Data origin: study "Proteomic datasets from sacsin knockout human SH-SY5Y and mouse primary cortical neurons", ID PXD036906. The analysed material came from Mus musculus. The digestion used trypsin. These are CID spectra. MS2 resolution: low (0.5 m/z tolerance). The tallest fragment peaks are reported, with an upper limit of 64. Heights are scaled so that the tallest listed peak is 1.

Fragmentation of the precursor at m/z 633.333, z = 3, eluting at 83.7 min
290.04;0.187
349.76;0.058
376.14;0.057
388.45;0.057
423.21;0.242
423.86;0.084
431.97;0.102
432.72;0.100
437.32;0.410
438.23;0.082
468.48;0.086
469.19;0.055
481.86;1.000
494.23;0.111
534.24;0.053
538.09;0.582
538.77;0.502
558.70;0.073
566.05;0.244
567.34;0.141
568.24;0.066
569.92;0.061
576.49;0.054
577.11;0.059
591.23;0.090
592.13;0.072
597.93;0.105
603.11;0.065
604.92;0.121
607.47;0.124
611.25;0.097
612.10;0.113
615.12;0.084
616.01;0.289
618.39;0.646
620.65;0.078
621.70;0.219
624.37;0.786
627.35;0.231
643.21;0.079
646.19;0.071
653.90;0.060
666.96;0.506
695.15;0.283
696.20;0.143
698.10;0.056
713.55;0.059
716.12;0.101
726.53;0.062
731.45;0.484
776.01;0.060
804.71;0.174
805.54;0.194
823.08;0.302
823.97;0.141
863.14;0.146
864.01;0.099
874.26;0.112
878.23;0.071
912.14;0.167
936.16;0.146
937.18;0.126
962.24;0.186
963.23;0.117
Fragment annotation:
290.04 y2
566.05 y4
695.15 y5
823.08 y6
936.16 y7
468.48 y7 2+
615.12 b5
716.12 b6
863.14 b7
431.97 b7 2+
962.24 b8
481.86 b8 2+
538.09 b9 2+
666.96 b11 2+
731.45 b12 2+
804.71 b13 2+
698.10 b6-H2O
423.21 b7-H2O 2+
627.35 p-H2O 3+
696.20 y5 M+1
823.97 y6 M+1
864.01 b7 M+1
963.23 b8 M+1
Leading candidate: [TMT6plex]-SAGVATFVLQEEFDR, probability 50%; else [TMT6plex]-SAGVATFVIQEEFDR, probability 50%